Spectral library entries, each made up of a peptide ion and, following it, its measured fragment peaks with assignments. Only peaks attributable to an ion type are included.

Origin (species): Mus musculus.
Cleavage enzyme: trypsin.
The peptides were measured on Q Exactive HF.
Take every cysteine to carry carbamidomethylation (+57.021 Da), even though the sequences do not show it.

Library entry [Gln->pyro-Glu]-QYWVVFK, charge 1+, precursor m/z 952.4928
(101.071 1) = Imm-Q
(120.081 8) = Imm-F
(129.102 11) = y1-H2O
(136.076 10) = Imm-Y
(147.113 12) = y1
(159.092 70) = Imm-W
(258.161 8) = internal WV-CO
(276.171 3) = y2-H2O
(286.156 2) = internal WV
(294.181 18) = y2
(393.251 6) = y3
(433.187 22) = a3
(461.182 100) = b3
(492.317 2) = y4
(532.254 14) = a4
(560.251 20) = b4
Conf.: 99%

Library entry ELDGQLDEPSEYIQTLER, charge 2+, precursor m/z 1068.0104
(101.071 9) = Imm-Q
(136.076 4) = Imm-Y
(173.056 8) = internal DG
(175.119 13) = y1
(186.087 12) = internal GQ
(215.139 16) = a2
(225.123 16) = b2-H2O
(243.133 4) = b2
(245.077 5) = internal DE
(301.114 22) = internal DGQ
(304.162 4) = y2
(340.150 16) = b3-H2O
(357.175 3) = internal QLD
(397.174 11) = b4-H2O
(414.199 10) = internal LDGQ
(518.295 9) = y4
(525.231 5) = b5-H2O
(646.353 5) = y5
(759.440 6) = y6
(922.498 16) = y7
(1051.521 6) = y8
(1235.624 100) = y10
(1364.696 7) = y11
(1479.681 7) = y12
(1480.693 7) = y12 isotope
Conf.: 99%

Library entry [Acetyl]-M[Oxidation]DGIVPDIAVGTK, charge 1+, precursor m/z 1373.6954
(129.102 6) = y1-H2O
(147.113 7) = y1
(185.092 3) = internal PD-CO
(190.053 35) = b1
(213.087 25) = internal PD
(240.134 4) = internal VGT-H2O
(241.081 6) = b2-CH4SO
(248.160 8) = y2
(258.145 17) = internal VGT
(286.140 11) = internal DGI
(298.103 24) = b3-CH4SO
(305.080 16) = b2
(305.182 26) = y3
(312.155 4) = internal VPD
(326.172 30) = internal PDI
(362.102 100) = b3
(397.207 40) = internal PDIA
(404.250 33) = y4
(411.188 19) = b4-CH4SO
(447.192 30) = a4
(475.185 44) = b4
(475.289 25) = y5
(496.277 16) = internal PDIAV
(510.258 4) = b5-CH4SO
(574.255 9) = b5
(588.371 24) = y6
(782.440 10) = y8-H2O
(800.451 58) = y8
(899.516 5) = y9
(1309.700 5) = precursor-CH4SO
Conf.: 99%

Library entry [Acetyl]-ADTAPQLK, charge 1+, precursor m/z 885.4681
(101.071 6) = Imm-Q
(129.102 13) = y1-H2O
(147.113 7) = y1
(229.083 9) = b2
(242.187 5) = y2-H2O
(260.197 23) = y2
(297.156 4) = internal APQ
(330.129 17) = b3
(339.202 42) = internal PQL
(370.246 5) = y3-H2O
(383.156 46) = b4-H2O
(388.257 4) = y3
(401.165 14) = b4
(467.299 4) = y4-H2O
(468.285 5) = y4-NH3
(485.308 100) = y4
(556.345 6) = y5
(657.391 6) = y6
Conf.: 99%